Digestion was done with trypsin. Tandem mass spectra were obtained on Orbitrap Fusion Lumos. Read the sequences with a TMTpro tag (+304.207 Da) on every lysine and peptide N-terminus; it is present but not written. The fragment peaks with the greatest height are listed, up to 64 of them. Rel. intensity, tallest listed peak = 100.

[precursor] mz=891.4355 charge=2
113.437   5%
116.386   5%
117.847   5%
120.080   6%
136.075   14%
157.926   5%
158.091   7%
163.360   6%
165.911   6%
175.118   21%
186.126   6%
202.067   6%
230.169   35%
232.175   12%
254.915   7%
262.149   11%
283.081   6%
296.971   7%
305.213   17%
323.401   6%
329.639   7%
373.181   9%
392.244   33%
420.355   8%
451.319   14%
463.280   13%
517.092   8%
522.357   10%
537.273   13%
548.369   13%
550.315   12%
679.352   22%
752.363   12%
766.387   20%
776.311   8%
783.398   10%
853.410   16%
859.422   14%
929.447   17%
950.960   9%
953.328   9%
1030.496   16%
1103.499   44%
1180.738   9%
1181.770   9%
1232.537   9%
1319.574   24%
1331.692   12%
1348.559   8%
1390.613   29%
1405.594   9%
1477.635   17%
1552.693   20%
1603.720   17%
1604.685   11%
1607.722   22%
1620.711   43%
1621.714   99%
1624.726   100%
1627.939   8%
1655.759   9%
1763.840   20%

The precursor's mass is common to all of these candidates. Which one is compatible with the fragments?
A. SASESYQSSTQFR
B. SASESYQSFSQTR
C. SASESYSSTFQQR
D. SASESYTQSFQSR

D, SASESYTQSFQSR.

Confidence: 99%
Annotation: 1103.50 y9, 392.24 b1, 1390.61 y12, 1319.57 y11, 679.35 b4, 1607.72 b12, 175.12 y1, 766.39 b5, 305.21 tag ion, 929.45 b6, 1030.50 b7, 853.41 y7, 136.08 immonium Y, 537.27 y4, 463.28 b2, 752.36 y6, 550.32 b3, 262.15 y2, 1232.54 y10, 373.18 y3-17, 158.09 y1-17, 120.08 immonium F